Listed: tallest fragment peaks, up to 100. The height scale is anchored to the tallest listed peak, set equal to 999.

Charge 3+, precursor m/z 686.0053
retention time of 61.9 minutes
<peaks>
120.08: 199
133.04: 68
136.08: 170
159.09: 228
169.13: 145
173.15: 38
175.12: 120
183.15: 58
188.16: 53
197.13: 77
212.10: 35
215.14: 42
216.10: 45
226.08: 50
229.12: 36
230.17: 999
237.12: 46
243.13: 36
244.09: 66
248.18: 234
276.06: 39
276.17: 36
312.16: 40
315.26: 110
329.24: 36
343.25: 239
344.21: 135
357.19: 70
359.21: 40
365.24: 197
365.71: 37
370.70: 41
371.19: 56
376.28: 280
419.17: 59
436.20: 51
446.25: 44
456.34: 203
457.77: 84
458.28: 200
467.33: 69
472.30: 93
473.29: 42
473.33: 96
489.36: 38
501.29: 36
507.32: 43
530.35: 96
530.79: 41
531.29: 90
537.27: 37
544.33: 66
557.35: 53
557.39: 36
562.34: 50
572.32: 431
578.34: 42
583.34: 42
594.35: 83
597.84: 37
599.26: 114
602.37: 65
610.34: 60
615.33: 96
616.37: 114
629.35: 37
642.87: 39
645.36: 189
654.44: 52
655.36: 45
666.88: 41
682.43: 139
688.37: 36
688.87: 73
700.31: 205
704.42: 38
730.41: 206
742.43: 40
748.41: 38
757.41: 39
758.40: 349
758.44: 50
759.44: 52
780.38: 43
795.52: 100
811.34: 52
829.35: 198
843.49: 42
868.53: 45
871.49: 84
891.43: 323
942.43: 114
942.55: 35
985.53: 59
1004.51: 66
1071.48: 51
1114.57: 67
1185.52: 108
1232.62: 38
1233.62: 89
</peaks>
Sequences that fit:
  [TMT6plex]-LDNWLNELETYC[Carbamidomethyl]TR (0.99)
Formula: C87[13C]4H139N22[15N]O29S | Theoretical neutral mass: 2054.9934 Da | Precursor mass error: +0.3 ppm | Explained intensity: 45% | Protein match: Ras-related protein Rab-18 (Rab18, Q5EB77) | Species: Rattus norvegicus | Order taken from the database: none
Peak annotations: 133.04 imm(C(cam)), 136.08 imm(Y), 159.09 imm(W), 175.12 y1, 230.17 cleaved tag, 276.17 y2, 315.26 a1, 343.25 b1, 419.17 y3-NH3, 436.20 y3, 458.28 b2, 544.33 a3, 572.32 b3, 599.26 y4, 700.31 y5, 730.41 a4, 758.40 b4, 811.34 y6-H2O, 829.35 y6, 843.49 a5, 871.49 b5, 942.43 y7, 985.53 b6, 1071.48 y8, 1114.57 b7, 1185.52 y9

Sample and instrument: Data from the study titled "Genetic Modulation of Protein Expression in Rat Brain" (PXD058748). Taxon: Rattus norvegicus. Experimental condition: material: whole brain. The peptides come from proteins digested with trypsin. Instrument: Orbitrap Fusion, HCD.